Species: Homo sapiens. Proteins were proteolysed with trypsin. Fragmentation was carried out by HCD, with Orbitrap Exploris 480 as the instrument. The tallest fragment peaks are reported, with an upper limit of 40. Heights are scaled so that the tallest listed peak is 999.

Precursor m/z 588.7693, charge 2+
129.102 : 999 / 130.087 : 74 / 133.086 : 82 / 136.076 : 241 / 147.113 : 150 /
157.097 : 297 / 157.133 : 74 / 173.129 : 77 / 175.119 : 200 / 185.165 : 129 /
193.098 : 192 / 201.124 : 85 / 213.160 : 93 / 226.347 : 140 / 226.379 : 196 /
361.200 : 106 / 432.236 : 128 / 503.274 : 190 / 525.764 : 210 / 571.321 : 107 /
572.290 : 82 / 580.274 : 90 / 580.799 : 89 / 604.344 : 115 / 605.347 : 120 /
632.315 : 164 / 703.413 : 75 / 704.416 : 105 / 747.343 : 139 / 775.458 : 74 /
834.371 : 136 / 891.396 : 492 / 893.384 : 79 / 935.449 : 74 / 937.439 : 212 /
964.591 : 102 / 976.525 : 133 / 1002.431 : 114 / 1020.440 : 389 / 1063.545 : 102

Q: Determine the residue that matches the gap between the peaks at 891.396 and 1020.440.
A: With a residue mass of 129.043, glutamate (E) matches the gap of 129.044.

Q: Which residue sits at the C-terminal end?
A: R = arginine.

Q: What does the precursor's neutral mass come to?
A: With 1.00728 as the proton mass, (m/z − 1.00728) × 2 = 1175.524 Da.

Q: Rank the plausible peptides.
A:
1) GVEGSDEAAWR (0.99)

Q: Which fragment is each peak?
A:
| m/z | ion |
|---|---|
| 129.102 | a2+ |
| 157.097 | b2+ |
| 175.119 | y1+ |
| 361.200 | y2+ |
| 432.236 | y3+ |
| 503.274 | y4+ |
| 632.315 | y5+ |
| 747.343 | y6+ |
| 834.371 | y7+ |
| 891.396 | y8+ |
| 1020.440 | y9+ |